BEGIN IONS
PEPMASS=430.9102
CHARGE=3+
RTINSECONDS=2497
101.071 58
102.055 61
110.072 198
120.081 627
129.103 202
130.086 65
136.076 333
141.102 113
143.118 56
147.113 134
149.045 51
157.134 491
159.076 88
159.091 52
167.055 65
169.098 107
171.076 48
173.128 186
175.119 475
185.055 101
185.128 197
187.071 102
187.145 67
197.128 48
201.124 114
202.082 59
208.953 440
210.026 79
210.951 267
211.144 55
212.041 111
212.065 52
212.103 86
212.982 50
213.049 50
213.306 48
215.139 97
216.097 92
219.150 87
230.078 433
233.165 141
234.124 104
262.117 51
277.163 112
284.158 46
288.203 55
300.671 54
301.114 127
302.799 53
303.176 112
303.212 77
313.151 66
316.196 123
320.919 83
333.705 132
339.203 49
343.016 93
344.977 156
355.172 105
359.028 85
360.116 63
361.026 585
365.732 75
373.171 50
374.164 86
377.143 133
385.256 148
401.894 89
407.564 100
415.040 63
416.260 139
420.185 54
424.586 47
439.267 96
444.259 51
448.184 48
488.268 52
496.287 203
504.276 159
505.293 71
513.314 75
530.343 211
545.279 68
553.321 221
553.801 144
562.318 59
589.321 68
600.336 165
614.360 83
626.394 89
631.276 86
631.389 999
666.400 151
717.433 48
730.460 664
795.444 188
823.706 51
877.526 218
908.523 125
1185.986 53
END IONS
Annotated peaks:
* 120.081 = F immonium
* 157.134 = a_2
* 175.119 = y_1
* 185.128 = b_2
* 301.114 = int ADN
* 303.212 = y_2
* 316.196 = y_5²⁺
* 365.732 = y_6²⁺
* 377.143 = int DNF
* 439.267 = y_7²⁺
* 448.184 = int ADNF
* 496.287 = y_8²⁺
* 513.314 = y_4-NH3
* 530.343 = y_4
* 553.801 = y_9²⁺
* 589.321 = y_10²⁺
* 614.360 = y_5-NH3
* 631.389 = y_5
* 730.460 = y_6
* 877.526 = y_7
Best match: LADNFVTNIKR
Confidence in the match: 0.99
Other candidates: none in contention
Calculated monoisotopic mass: 1289.7092 Da
Mass error: -0.3 ppm
Backbone bonds with an ion: 9 of 10
Order not shown by the fragments: N8-I9

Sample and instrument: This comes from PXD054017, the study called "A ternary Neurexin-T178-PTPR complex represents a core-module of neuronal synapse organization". The study's record names Mus musculus and Rattus norvegicus. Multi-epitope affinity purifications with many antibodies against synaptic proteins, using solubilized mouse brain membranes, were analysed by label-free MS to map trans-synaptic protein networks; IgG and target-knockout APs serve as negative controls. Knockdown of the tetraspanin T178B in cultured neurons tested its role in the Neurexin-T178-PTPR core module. Proteolytic enzyme: trypsin.